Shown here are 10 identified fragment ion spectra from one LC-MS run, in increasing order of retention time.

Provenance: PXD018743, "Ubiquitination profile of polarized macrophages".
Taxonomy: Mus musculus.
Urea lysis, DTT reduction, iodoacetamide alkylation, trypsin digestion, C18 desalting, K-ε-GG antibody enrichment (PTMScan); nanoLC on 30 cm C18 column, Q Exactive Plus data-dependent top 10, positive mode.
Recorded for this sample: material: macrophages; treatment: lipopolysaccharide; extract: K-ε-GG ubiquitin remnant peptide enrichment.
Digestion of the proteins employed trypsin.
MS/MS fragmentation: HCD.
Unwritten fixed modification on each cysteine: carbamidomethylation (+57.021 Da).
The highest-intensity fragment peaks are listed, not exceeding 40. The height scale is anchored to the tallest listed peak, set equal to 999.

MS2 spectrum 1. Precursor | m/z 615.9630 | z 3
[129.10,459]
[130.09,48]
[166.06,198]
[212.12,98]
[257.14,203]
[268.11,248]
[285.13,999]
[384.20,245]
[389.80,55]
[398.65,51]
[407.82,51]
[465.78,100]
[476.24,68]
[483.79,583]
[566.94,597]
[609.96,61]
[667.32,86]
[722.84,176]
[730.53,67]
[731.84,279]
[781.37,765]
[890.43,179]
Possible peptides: {"FHVEEEGKGK(gg)DASGNK": "very likely, 85%"}
Peak identities:
[129.10,459] y1-H2O
[130.09,48] y1-NH3
[166.06,198] none
[212.12,98] none
[257.14,203] a2
[268.11,248] none
[285.13,999] b2
[384.20,245] b3
[389.80,55] none
[398.65,51] none
[407.82,51] none
[465.78,100] none
[476.24,68] y5
[483.79,583] none
[566.94,597] y15³⁺
[609.96,61] parent-H2O³⁺
[667.32,86] y12²⁺
[722.84,176] y13-H2O²⁺
[730.53,67] none
[731.84,279] y13²⁺
[781.37,765] y14²⁺
[890.43,179] y8

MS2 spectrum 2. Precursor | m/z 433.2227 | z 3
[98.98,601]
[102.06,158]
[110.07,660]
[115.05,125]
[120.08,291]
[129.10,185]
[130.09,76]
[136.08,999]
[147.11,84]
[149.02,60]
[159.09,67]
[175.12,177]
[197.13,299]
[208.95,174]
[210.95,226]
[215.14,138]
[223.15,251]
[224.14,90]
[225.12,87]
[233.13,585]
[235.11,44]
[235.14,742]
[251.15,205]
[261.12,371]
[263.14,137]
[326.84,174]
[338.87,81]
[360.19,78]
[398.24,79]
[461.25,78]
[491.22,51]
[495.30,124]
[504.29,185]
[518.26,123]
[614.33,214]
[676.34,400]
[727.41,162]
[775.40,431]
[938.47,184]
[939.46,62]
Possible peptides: {"YVPYVGDSK(gg)R": "near certain, 99%"}
Peak identities:
[98.98,601] none
[102.06,158] none
[110.07,660] none
[115.05,125] none
[120.08,291] none
[129.10,185] none
[130.09,76] none
[136.08,999] Imm-Y
[147.11,84] none
[149.02,60] none
[159.09,67] none
[175.12,177] y1
[197.13,299] none
[208.95,174] none
[210.95,226] none
[215.14,138] none
[223.15,251] none
[224.14,90] none
[225.12,87] none
[233.13,585] none
[235.11,44] none
[235.14,742] a2
[251.15,205] none
[261.12,371] none
[263.14,137] b2
[326.84,174] none
[338.87,81] none
[360.19,78] b3
[398.24,79] none
[461.25,78] none
[491.22,51] none
[495.30,124] none
[504.29,185] y3
[518.26,123] y8²⁺
[614.33,214] none
[676.34,400] y5
[727.41,162] none
[775.40,431] y6
[938.47,184] y7
[939.46,62] none

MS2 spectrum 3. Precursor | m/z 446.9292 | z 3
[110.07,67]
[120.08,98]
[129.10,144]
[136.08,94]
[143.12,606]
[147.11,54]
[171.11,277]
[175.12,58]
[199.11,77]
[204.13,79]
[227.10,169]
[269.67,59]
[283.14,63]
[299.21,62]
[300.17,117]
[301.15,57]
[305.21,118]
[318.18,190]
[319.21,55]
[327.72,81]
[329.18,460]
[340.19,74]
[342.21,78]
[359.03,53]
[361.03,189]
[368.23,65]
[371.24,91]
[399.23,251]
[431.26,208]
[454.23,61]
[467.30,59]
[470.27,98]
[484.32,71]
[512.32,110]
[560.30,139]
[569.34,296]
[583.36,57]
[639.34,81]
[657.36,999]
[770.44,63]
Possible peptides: {"AVGK(gg)VIPELNGK": "near certain, 99%"}
Peak identities:
[110.07,67] none
[120.08,98] none
[129.10,144] y1-H2O
[136.08,94] none
[143.12,606] a2
[147.11,54] y1
[171.11,277] b2
[175.12,58] none
[199.11,77] PE-CO internal
[204.13,79] y2
[227.10,169] PE internal
[269.67,59] none
[283.14,63] none
[299.21,62] none
[300.17,117] y3-H2O
[301.15,57] y3-NH3
[305.21,118] none
[318.18,190] y3
[319.21,55] none
[327.72,81] none
[329.18,460] y6²⁺
[340.19,74] IPE internal
[342.21,78] K(gg)V internal
[359.03,53] none
[361.03,189] none
[368.23,65] none
[371.24,91] none
[399.23,251] VGK(gg) internal
[431.26,208] y4
[454.23,61] PELN internal
[467.30,59] none
[470.27,98] b4
[484.32,71] none
[512.32,110] GK(gg)VI internal
[560.30,139] y5
[569.34,296] b5
[583.36,57] none
[639.34,81] none
[657.36,999] y6
[770.44,63] y7

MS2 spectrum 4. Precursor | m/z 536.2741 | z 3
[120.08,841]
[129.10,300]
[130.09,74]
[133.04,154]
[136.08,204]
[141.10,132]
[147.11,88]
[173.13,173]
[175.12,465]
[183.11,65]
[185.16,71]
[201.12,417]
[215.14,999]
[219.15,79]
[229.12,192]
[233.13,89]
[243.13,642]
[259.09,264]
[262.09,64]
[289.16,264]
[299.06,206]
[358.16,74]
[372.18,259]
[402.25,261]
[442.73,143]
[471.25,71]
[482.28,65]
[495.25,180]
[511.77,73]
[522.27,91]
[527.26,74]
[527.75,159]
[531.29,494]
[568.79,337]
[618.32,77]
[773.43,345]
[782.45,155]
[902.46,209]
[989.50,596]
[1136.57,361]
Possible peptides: {"LEEVFSEK(gg)ELNR": "near certain, 99%"}
Peak identities:
[120.08,841] Imm-F
[129.10,300] none
[130.09,74] none
[133.04,154] none
[136.08,204] none
[141.10,132] none
[147.11,88] none
[173.13,173] none
[175.12,465] y1
[183.11,65] none
[185.16,71] none
[201.12,417] EV-CO internal
[215.14,999] a2
[219.15,79] none
[229.12,192] EV internal
[233.13,89] none
[243.13,642] b2
[259.09,264] EE internal
[262.09,64] none
[289.16,264] y2
[299.06,206] none
[358.16,74] EEV internal
[372.18,259] b3
[402.25,261] y3
[442.73,143] y6-H2O²⁺
[471.25,71] b4
[482.28,65] none
[495.25,180] y7²⁺
[511.77,73] none
[522.27,91] none
[527.26,74] none
[527.75,159] none
[531.29,494] y4
[568.79,337] y8²⁺
[618.32,77] b5
[773.43,345] y5
[782.45,155] none
[902.46,209] y6
[989.50,596] y7
[1136.57,361] y8

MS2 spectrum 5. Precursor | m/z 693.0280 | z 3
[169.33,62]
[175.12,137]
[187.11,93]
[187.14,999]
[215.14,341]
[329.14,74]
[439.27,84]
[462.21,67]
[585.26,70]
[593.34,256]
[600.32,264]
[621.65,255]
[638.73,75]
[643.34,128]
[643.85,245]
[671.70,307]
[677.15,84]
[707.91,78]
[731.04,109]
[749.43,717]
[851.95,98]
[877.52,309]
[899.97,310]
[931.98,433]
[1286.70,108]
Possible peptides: {"TICSHVQNM(ox)IKGVTLGFR": "very likely, 90%"}
Peak identities:
[169.33,62] none
[175.12,137] y1
[187.11,93] none
[187.14,999] a2
[215.14,341] b2
[329.14,74] none
[439.27,84] y8²⁺
[462.21,67] b4
[585.26,70] none
[593.34,256] y5
[600.32,264] none
[621.65,255] y16³⁺
[638.73,75] none
[643.34,128] none
[643.85,245] none
[671.70,307] parent-CH4SO³⁺
[677.15,84] none
[707.91,78] none
[731.04,109] none
[749.43,717] y7
[851.95,98] y15²⁺
[877.52,309] y8
[899.97,310] y16-CH4SO²⁺
[931.98,433] y16²⁺
[1286.70,108] none

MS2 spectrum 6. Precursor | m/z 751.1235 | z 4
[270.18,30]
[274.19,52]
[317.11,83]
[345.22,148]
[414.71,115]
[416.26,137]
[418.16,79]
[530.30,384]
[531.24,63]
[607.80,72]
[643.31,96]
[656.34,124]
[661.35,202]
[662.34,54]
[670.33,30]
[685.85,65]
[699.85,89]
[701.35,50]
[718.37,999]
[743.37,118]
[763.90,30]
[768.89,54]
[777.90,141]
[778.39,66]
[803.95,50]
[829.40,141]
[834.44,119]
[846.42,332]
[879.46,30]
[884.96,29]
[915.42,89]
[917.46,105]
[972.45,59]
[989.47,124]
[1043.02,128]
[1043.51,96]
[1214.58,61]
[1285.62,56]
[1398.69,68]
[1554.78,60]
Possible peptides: {"YLEHLSGDGK(gg)AIGVLTSGGDAQGMNAAVR": "near certain, 99%"}
Peak identities:
[270.18,30] IGV internal
[274.19,52] y2
[317.11,83] SGDG internal
[345.22,148] y3
[414.71,115] none
[416.26,137] y4
[418.16,79] none
[530.30,384] y5
[531.24,63] none
[607.80,72] b10²⁺
[643.31,96] b11²⁺
[656.34,124] b5
[661.35,202] y6
[662.34,54] none
[670.33,30] none
[685.85,65] none
[699.85,89] b12²⁺
[701.35,50] y7-NH3
[718.37,999] y7
[743.37,118] b6
[763.90,30] none
[768.89,54] b14-H2O²⁺
[777.90,141] b14²⁺
[778.39,66] none
[803.95,50] none
[829.40,141] y8-NH3
[834.44,119] b15²⁺
[846.42,332] y8
[879.46,30] none
[884.96,29] b16²⁺
[915.42,89] b8
[917.46,105] y9
[972.45,59] b9
[989.47,124] none
[1043.02,128] b20²⁺
[1043.51,96] none
[1214.58,61] b10
[1285.62,56] b11
[1398.69,68] b12
[1554.78,60] b14

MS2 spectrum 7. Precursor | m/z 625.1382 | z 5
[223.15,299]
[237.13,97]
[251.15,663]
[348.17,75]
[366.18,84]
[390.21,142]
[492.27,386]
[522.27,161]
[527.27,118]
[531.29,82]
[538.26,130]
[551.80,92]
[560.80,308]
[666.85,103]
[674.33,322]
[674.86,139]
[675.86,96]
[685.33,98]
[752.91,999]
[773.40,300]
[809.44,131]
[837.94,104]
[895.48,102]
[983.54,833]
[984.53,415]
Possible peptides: {"HLTGEFEKKYVATLGVEVHPLVFHTNR": "near certain, 99%"}
Peak identities:
[223.15,299] a2
[237.13,97] VH internal
[251.15,663] b2
[348.17,75] EVH-H2O internal
[366.18,84] EVH internal
[390.21,142] y3
[492.27,386] y8²⁺
[522.27,161] none
[527.27,118] y4
[531.29,82] none
[538.26,130] b5
[551.80,92] y9-H2O²⁺
[560.80,308] y9²⁺
[666.85,103] b11²⁺
[674.33,322] y5
[674.86,139] y11²⁺
[675.86,96] none
[685.33,98] b6
[752.91,999] none
[773.40,300] y6
[809.44,131] b14²⁺
[837.94,104] b15²⁺
[895.48,102] y16²⁺
[983.54,833] y8
[984.53,415] none

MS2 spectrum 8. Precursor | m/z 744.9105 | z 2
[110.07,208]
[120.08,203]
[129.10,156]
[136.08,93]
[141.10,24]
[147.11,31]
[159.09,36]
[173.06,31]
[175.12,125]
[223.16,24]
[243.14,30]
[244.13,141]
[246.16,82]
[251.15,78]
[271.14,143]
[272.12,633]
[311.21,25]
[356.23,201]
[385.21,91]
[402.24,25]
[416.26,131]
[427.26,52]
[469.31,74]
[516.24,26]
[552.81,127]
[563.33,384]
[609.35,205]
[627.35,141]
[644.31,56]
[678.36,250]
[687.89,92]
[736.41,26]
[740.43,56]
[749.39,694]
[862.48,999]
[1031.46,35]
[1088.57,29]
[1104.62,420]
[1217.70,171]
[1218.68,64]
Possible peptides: {"DGVLK(gg)LADFGLAR": "near certain, 99%"}
Peak identities:
[110.07,208] none
[120.08,203] Imm-F
[129.10,156] none
[136.08,93] none
[141.10,24] none
[147.11,31] none
[159.09,36] none
[173.06,31] b2
[175.12,125] y1
[223.16,24] none
[243.14,30] none
[244.13,141] a3
[246.16,82] y2
[251.15,78] none
[271.14,143] none
[272.12,633] b3
[311.21,25] none
[356.23,201] LK(gg) internal
[385.21,91] b4
[402.24,25] none
[416.26,131] y4
[427.26,52] K(gg)LA internal
[469.31,74] LK(gg)L internal
[516.24,26] none
[552.81,127] y9²⁺
[563.33,384] y5
[609.35,205] y10²⁺
[627.35,141] b5
[644.31,56] none
[678.36,250] y6
[687.89,92] none
[736.41,26] none
[740.43,56] b6
[749.39,694] y7
[862.48,999] y8
[1031.46,35] none
[1088.57,29] none
[1104.62,420] y9
[1217.70,171] y10
[1218.68,64] none

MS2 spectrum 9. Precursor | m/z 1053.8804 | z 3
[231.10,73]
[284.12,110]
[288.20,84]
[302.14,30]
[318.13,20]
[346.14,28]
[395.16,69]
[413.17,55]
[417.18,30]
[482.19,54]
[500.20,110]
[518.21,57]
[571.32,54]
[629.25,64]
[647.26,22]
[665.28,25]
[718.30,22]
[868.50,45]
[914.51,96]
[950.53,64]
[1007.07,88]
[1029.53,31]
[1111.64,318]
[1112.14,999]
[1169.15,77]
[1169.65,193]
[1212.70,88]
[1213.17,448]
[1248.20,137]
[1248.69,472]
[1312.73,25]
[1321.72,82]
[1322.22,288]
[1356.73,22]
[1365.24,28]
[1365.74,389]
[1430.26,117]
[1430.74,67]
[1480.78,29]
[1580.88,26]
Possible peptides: {"EATESFASDPILYRPVAVALDTK(gg)GPEIR": "very likely, 90%"}
Peak identities:
[231.10,73] none
[284.12,110] b3-H2O
[288.20,84] y2
[302.14,30] b3
[318.13,20] none
[346.14,28] none
[395.16,69] none
[413.17,55] b4-H2O
[417.18,30] none
[482.19,54] none
[500.20,110] b5-H2O
[518.21,57] b5
[571.32,54] y5
[629.25,64] none
[647.26,22] b6-H2O
[665.28,25] b6
[718.30,22] b7-H2O
[868.50,45] y15²⁺
[914.51,96] y7
[950.53,64] none
[1007.07,88] none
[1029.53,31] y8
[1111.64,318] y19²⁺
[1112.14,999] none
[1169.15,77] y20²⁺
[1169.65,193] y20²⁺ M+1
[1212.70,88] none
[1213.17,448] none
[1248.20,137] y22²⁺
[1248.69,472] none
[1312.73,25] y11
[1321.72,82] y23²⁺
[1322.22,288] none
[1356.73,22] y24-NH3²⁺
[1365.24,28] y24²⁺
[1365.74,389] y12-H2O
[1430.26,117] none
[1430.74,67] none
[1480.78,29] none
[1580.88,26] none

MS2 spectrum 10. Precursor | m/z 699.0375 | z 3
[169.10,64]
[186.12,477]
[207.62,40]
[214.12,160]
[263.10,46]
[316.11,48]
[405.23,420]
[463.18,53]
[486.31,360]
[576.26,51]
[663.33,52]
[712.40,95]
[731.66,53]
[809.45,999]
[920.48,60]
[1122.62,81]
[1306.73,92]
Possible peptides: {"NVFDEAILAALEPPEPK(gg)K": "very likely, 85%"}
Peak identities:
[169.10,64] none
[186.12,477] a2
[207.62,40] none
[214.12,160] b2
[263.10,46] FD internal
[316.11,48] DEA internal
[405.23,420] y6²⁺
[463.18,53] FDEA internal
[486.31,360] y3
[576.26,51] none
[663.33,52] none
[712.40,95] y5
[731.66,53] none
[809.45,999] y6
[920.48,60] y7-H2O
[1122.62,81] y9
[1306.73,92] y11